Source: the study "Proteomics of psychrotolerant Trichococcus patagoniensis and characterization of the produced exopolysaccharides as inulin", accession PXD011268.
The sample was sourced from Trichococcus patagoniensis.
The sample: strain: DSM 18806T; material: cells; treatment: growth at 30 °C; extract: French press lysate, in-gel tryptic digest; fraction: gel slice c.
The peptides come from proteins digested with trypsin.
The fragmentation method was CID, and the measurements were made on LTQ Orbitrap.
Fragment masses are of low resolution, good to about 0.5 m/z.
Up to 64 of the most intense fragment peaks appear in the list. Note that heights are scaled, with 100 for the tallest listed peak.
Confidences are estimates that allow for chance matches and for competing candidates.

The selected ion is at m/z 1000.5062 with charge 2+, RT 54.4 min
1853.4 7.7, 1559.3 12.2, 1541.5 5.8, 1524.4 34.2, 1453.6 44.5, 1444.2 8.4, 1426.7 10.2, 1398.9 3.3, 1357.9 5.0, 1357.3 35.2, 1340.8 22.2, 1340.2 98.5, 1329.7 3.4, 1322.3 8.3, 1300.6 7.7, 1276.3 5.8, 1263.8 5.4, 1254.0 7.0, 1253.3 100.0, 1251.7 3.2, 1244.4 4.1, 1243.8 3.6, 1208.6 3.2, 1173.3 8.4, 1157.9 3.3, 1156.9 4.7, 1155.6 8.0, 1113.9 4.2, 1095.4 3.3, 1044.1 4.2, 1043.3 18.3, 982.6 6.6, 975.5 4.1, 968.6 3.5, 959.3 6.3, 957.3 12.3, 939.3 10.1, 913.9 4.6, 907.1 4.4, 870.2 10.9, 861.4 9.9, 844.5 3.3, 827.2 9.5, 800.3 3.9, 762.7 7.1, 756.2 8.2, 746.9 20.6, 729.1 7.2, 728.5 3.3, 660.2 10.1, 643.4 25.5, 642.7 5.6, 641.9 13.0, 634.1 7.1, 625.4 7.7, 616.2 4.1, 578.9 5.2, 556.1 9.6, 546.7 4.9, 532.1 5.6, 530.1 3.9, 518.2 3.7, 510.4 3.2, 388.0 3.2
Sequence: LFSQALSPISEAISDFM[Oxidation]K (99%)
Modified residues: oxidation on M17; Share of listed intensity explained: 73%; Species: Trichococcus patagoniensis; Precursor neutral mass: 1998.998 Da; Residues whose order the peaks leave open: L1-F2, S3-Q4, P8-I9, S10-E11, F16-K18
Interpreted peaks:
1853.4 7.7 ?, 1559.3 12.2 b15, 1541.5 5.8 b15-H2O, 1524.4 34.2 y14, 1453.6 44.5 y13, 1444.2 8.4 ?, 1426.7 10.2 b14-H2O, 1398.9 3.3 ?, 1357.9 5.0 ?, 1357.3 35.2 b13, 1340.8 22.2 ?, 1340.2 98.5 y12, 1329.7 3.4 ?, 1322.3 8.3 ?, 1300.6 7.7 ?, 1276.3 5.8 ?, 1263.8 5.4 ?, 1254.0 7.0 ?, 1253.3 100.0 y11, 1251.7 3.2 ?, 1244.4 4.1 b12, 1243.8 3.6 ?, 1208.6 3.2 ?, 1173.3 8.4 b11, 1157.9 3.3 ?, 1156.9 4.7 ?, 1155.6 8.0 b11-H2O, 1113.9 4.2 ?, 1095.4 3.3 ?, 1044.1 4.2 y9 13C, 1043.3 18.3 y9, 982.6 6.6 ?, 975.5 4.1 ?, 968.6 3.5 ?, 959.3 6.3 ?, 957.3 12.3 b9, 939.3 10.1 b9-H2O, 913.9 4.6 ?, 907.1 4.4 ?, 870.2 10.9 y16 2+, 861.4 9.9 y16-H2O 2+, 844.5 3.3 ?, 827.2 9.5 y7 or b8-NH3, 800.3 3.9 ?, 762.7 7.1 y14 2+, 756.2 8.2 y6, 746.9 20.6 b7, 729.1 7.2 b7-H2O, 728.5 3.3 ?, 660.2 10.1 b6, 643.4 25.5 y5 or b6-NH3, 642.7 5.6 ?, 641.9 13.0 b6-H2O, 634.1 7.1 ?, 625.4 7.7 ?, 616.2 4.1 ?, 578.9 5.2 ?, 556.1 9.6 y4, 546.7 4.9 ?, 532.1 5.6 ?, 530.1 3.9 b5-NH3, 518.2 3.7 ?, 510.4 3.2 ?, 388.0 3.2 ?